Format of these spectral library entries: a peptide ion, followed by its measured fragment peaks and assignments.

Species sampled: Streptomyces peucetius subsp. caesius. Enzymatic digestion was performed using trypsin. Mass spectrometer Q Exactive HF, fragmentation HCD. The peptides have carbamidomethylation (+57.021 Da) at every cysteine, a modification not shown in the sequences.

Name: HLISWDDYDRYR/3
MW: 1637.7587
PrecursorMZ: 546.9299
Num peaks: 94
118.0014 5
120.0812 51
129.1024 23
130.0651 13
130.0868 11
132.0809 17
136.0759 100 immonium Y
138.0667 6
141.1026 5
143.1180 8
147.1129 13
148.0751 9
155.0815 7
157.1347 5
158.0927 10 y1-NH3+
159.0918 36 immonium W
169.0966 7
171.1127 13
173.1287 51
173.5934 6
175.1192 48 y1+
178.1339 21
183.1133 10
186.1236 14
193.0971 6
197.1288 5
199.1803 12
201.1234 20
204.1337 8
205.0965 26
217.1337 8 b4-H2O++
223.1553 74 a2+
225.3734 15
235.0835 6
235.1083 7
235.1435 10
242.1506 6
246.1253 6
247.6453 18 y3++
250.1185 51
251.1499 50 b2+
252.1082 10
254.1520 7
256.1289 10
261.1544 7
278.1130 16
283.1434 8
301.4959 6
304.1615 10
322.1405 8
326.1812 7
338.1827 11 y2+
346.2256 9 b3-H2O+
365.1918 6
370.1730 26
372.1844 6
386.6892 36 y5++
439.8800 6
444.2023 27 y6++
478.2481 6
494.2853 13 y3+
502.2243 12
530.2929 11
549.2730 9
592.2855 6 y4-NH3+
603.2747 17
615.3104 11
638.2728 14 y9++
641.3442 6
656.2993 7
672.3701 6
674.3118 21
677.3385 6
694.8156 37 y10++
719.3620 6
721.3867 13
722.3835 15
751.3586 27 y11++
753.3956 8
755.3462 6 y5-NH3+
791.3785 9
792.3740 9
793.3585 7
820.4586 8
821.3763 19
870.3751 6 y6-NH3+
882.4594 7
887.4304 6
891.4279 17
922.4758 7
979.4731 8
985.4114 10 y7-NH3+
1258.4999 6 y9-NH3+
1346.6343 6
Certainty: 0.99

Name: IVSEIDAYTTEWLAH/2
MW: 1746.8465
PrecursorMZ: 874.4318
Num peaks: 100
129.1025 12
130.0658 4
136.0759 13 immonium Y
156.0771 51 y1+
157.1335 4 internal LA-CO
159.0776 4 internal DA-CO
159.0923 9 immonium W
169.0972 7 internal VS-H2O
169.1337 8
171.0768 5
175.1190 15
183.1125 4
185.0924 6
185.1287 4 internal LA
185.1460 4
185.1650 100 a2+
187.0714 5 internal DA
187.1081 9 internal VS
189.0867 17 internal SE-CO
197.1288 9
199.0713 8 internal SE-H2O
199.1808 5
201.1240 7 internal ID-CO
209.1034 6 y2-H2O+
213.0859 4
213.1597 55 b2+
215.1395 6 internal EI-CO
217.0822 56 internal SE
225.1227 4 internal EI-H2O
227.1148 36 y2+
227.1757 5
229.1187 8 internal ID
242.1495 4
243.1335 5 internal EI
282.1822 17 b3-H2O+
298.1408 13 internal VSE-H2O
300.1562 9 internal IDA
300.1917 16 b3+
301.5124 13
312.1560 10 internal SEI-H2O
316.1502 11 internal VSE
330.1671 24 internal SEI
340.1969 24 y3+
350.1353 6 internal DAY
385.1345 6
401.2400 5 a4+
411.2260 21 b4-H2O+
417.1745 6 internal TEW
427.1830 8
429.2368 23 b4+
445.1932 7 internal SEID
488.2347 4
498.2225 9
512.2505 4
514.3217 4
516.2278 8
526.2780 24 y4+
534.2200 3
564.2781 6
595.2997 4
615.2842 4
631.2955 4
655.3199 8 y5+
657.3380 3 b6+
663.2660 10
679.2963 4
681.2787 7
684.3317 4
702.3440 6
734.3182 4
746.3300 4
756.3690 10 y6+
776.3477 4
784.4225 6
794.3637 4
821.4034 4
829.3857 4
849.3349 4
857.4133 24 y7+
865.4048 5
867.3533 7
935.4463 6
977.5289 4
980.4519 7
981.4333 4
992.4267 4
1020.4781 19 y8+
1033.4514 5
1034.4935 5
1049.5079 4
1051.4761 7
1091.5125 14 y9+
1161.5471 6
1188.5425 4 y10-H2O+
1203.6272 4
1206.5406 29 y10+
1207.5660 16
1319.6272 6 y11+
1535.7122 11 y13+
1536.6934 11
Certainty: 0.99